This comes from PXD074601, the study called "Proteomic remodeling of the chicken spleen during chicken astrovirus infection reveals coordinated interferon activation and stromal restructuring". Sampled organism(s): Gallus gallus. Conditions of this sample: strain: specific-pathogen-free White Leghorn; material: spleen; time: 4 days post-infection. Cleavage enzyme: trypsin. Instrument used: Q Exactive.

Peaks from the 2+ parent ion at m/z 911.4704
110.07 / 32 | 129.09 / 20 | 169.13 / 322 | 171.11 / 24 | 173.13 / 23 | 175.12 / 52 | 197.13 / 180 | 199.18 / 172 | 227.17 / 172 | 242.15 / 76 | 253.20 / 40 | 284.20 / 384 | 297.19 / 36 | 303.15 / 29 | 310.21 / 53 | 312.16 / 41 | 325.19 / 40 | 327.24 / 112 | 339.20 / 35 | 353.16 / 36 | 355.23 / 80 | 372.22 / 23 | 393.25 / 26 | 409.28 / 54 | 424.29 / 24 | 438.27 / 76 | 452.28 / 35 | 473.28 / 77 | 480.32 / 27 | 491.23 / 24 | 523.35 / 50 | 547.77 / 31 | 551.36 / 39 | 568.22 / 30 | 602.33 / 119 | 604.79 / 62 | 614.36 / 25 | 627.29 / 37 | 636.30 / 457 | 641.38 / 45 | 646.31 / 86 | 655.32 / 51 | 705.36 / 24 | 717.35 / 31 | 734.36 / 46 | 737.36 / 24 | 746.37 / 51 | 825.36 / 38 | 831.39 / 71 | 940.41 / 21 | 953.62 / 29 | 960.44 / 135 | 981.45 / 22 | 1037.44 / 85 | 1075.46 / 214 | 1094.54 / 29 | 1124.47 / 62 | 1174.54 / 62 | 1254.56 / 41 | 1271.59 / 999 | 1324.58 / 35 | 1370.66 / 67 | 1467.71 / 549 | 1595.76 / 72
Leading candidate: LLGAPVPVDENDEGLQR
P(correct): 99%
Alternatives: n/a
Modifications: none; Molecular formula: C78H128N22O28; Theoretical neutral mass: 1820.9268 Da; Explained intensity: 73%; Order not shown by the fragments: G14-Q16
Annotation:
mz,ion
1271.59,y11
1467.71,y13
636.30,y11^2
284.20,b3
1075.46,y9
197.13,int. PV
199.18,a2
227.17,b2
960.44,y8
602.33,y5
327.24,a4
355.23,b4
473.28,y4
242.15,int. LQ
1595.76,y15
831.39,y7
1370.66,y12
1174.54,y10
175.12,y1
734.36,y13^2
312.16,int. PVD
1254.56,y11-NH3
325.19,int. GAPV
627.29,y11-H2O^2
452.28,b5
339.20,int. LGAP
717.35,y6
393.25,int. PVPV
171.11,int. LG
424.29,a5